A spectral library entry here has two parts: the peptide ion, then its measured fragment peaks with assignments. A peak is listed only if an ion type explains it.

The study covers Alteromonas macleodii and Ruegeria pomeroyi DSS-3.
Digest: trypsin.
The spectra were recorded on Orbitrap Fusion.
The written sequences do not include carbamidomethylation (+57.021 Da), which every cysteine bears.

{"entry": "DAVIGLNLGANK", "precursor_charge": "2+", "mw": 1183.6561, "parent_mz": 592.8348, "mzs": [159.076,187.071,258.144,261.155,286.140,332.193,389.214,502.301,616.342,786.446,899.529], "intensities": [36,82,16,16,61,20,26,12,18,100,37], "ion": ["a2","b2","a3","y2","b3","y3","y4","y5","y6","y8","y9"]}
Assignment confidence: 0.98

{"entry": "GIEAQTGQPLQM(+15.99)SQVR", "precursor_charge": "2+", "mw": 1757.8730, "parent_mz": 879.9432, "mzs": [158.092,171.113,175.119,183.076,186.087,200.102,201.086,212.102,230.113,269.124,274.187,287.134,300.155,311.134,329.145,343.199,371.191,402.244,415.194,472.246,489.276,499.250,572.312,600.296,636.318,764.364,910.509,974.506,1095.589,1102.566,1159.581,1196.632,1388.690], "intensities": [7,37,74,6,6,8,5,5,4,7,7,13,27,14,5,5,8,4,4,6,8,5,5,6,7,6,86,100,34,7,19,31,7], "ion": ["y1-NH3","b2","y1","int. EA-H2O","int. GQ","int. AQ","int. EA","int. QT-H2O","int. QT","int. QTG-H2O","y2","int. QTG","b3","int. EAQ-H2O","int. EAQ","a4","b4","y3","int. QTGQ","y4-NH3","y4","b5","y5-CH4SO","b6","y5","y6","y8-CH4SO","y8","y10-CH4SO","y9","y10","y11-CH4SO","y12"]}
Assignment confidence: 0.99

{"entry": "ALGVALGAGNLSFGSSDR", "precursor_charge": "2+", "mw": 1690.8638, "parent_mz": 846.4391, "mzs": [157.097,157.133,175.119,185.128,228.134,242.150,292.128,299.172,313.188,313.224,341.218,384.261,412.255,521.231,668.298,755.329,868.412,982.452,1007.542,1039.480,1110.525,1150.515,1167.538,1280.621,1351.660], "intensities": [11,17,37,33,20,50,10,18,20,25,19,16,23,13,12,25,11,10,79,42,22,6,100,39,49], "ion": ["int. GV","a2","y1","b2","int. NL","b3","int. SFG","int. LGAG","int. ALGA","a4","b4","a5","b5","y5","y6","y7","y8","y9","b12-NH3","y10","y11","y12-NH3","y12","y13","y14"]}
Assignment confidence: 0.99

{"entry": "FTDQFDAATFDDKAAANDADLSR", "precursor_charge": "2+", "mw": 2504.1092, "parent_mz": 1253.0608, "mzs": [175.119,221.128,231.113,244.092,249.123,262.150,334.139,345.140,346.139,364.149,375.234,391.162,490.264,492.208,561.298,611.281,639.275,676.326,754.299,790.371,807.323,825.342,861.405,876.413,876.915,896.378,932.442,1003.479,1007.452,1062.978,1071.480,1071.989,1128.996,1131.573,1244.559,1246.601,1344.611,1361.624,1508.698,1573.674,1592.733,1609.746,1644.723,1663.769,1680.782,1751.814,1866.852,2013.926], "intensities": [35,18,12,30,27,20,11,20,20,18,90,14,19,33,100,11,14,16,18,34,10,13,57,23,28,17,76,81,15,17,15,23,10,70,44,70,11,49,57,10,13,84,10,12,55,39,37,12], "ion": ["y1","a2","b2-H2O","int. DQ","b2","y2","int. FDA","int. TDQ","b3-H2O","b3","y3","int. DQF","y4","b4","y5","a5","b5","y6","b6","y7","b7-H2O","b7","y8","y17 2+","y17 2+ isotope","b8","y9","y10","y19 2+","y20-NH3 2+","y20 2+","y20 2+ isotope","y21 2+","y11","p-NH3 2+","y12","y13-NH3","y13","y14","b14","y15-NH3","y15","b15","y16-NH3","y16","y17","y18","y19"]}
Assignment confidence: 0.99